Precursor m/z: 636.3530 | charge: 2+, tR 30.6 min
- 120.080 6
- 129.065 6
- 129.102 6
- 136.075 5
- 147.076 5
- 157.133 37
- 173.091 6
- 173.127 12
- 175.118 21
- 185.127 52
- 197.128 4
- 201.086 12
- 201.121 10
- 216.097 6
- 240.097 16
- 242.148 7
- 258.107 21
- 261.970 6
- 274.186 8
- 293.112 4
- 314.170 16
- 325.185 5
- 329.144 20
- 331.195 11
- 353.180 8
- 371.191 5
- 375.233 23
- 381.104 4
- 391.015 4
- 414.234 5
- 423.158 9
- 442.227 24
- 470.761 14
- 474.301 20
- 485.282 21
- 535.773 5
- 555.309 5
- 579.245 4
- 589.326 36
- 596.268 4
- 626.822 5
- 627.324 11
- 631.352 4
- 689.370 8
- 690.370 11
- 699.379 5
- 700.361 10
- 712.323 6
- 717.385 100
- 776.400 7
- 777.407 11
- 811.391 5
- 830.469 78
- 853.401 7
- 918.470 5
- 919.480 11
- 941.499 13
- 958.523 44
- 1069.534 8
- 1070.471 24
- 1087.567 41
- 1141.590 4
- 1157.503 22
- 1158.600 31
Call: IAEQIQDVTVR
ID confidence: 99%
Runners-up: n/a
Calculated mass: 1270.6881 Da; Mass error: +2.6 ppm; Intensity explained: 73%; Bonds covered: 10 of 10; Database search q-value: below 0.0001; Source protein: AP-3 complex subunit delta (apd-3, O16637); Taxon: Caenorhabditis elegans; Measured neutral mass: 1270.691 Da
Ions assigned: 175.118 [y1]; 274.186 [y2]; 375.233 [y3]; 474.301 [y4]; 589.326 [y5]; 717.385 [y6]; 830.469 [y7]; 958.523 [y8]; 1087.567 [y9]; 1158.600 [y10]; 185.127 [b2]; 314.170 [b3]; 442.227 [b4]; 555.309 [b5]; 699.379 [y6-H2O]; 700.361 [y6-NH3]; 941.499 [y8-NH3]; 470.761 [y8-H2O++]; 535.773 [y9-NH3++]; 157.133 [a2]; 414.234 [a4]; 173.091 [AE-CO internal]; 173.127 [VT-CO internal]; 201.086 [AE internal]; 201.121 [VT internal]; 240.097 [EQ-H2O internal]; 242.148 [QI internal]; 258.107 [EQ internal]; 329.144 [AEQ internal]; 353.180 [EQI-H2O internal]; 371.191 [EQI internal]

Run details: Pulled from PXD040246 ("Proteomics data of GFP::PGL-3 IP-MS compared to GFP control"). Source organism: Caenorhabditis elegans. Sample details: material: embryos; treatment: heat stress (26 °C); extract: GFP-Trap immunoprecipitation. The proteins were cleaved with trypsin. Instrument and fragmentation method: Orbitrap Exploris 480, HCD.